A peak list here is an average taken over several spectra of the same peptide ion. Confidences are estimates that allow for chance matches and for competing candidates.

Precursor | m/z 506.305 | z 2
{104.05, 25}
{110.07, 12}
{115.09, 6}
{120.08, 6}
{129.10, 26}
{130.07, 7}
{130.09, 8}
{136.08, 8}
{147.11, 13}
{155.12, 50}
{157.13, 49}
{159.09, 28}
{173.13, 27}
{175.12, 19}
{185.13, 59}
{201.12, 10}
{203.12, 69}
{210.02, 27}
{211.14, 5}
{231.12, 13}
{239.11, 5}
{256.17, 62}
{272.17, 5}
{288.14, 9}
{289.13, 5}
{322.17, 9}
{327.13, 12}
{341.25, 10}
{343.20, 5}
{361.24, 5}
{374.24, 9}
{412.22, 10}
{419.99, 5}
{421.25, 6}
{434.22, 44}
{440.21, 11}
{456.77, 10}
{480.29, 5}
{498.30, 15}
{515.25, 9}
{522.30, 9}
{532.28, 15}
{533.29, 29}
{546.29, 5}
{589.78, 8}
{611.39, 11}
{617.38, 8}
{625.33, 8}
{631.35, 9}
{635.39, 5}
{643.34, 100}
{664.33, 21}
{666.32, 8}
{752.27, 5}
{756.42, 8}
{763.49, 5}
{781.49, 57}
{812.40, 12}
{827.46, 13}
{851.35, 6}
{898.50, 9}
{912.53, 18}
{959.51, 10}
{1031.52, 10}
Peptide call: VMGLIHTIK - very high, 99%
Calculated mass: 1010.5947 Da; Source protein: 6-phospho-beta-glucosidase (chbF, P17411); Taxon: Escherichia coli
Peak identities: 147.11 is y1+ | 361.24 is y3+ | 498.30 is y4+ | 611.39 is y5+ | 781.49 is y7+ | 912.53 is y8+ | 456.77 is y8++ | 231.12 is b2+ | 288.14 is b3+ | 129.10 is y1-H2O+ | 130.09 is y1-NH3+ | 480.29 is y4-H2O+ | 763.49 is y7-H2O+ | 203.12 is a2+ | 421.25 is internal GLIH | 104.05 is imm(M) | 110.07 is imm(H)

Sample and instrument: This one is from Escherichia coli. These are HCD spectra.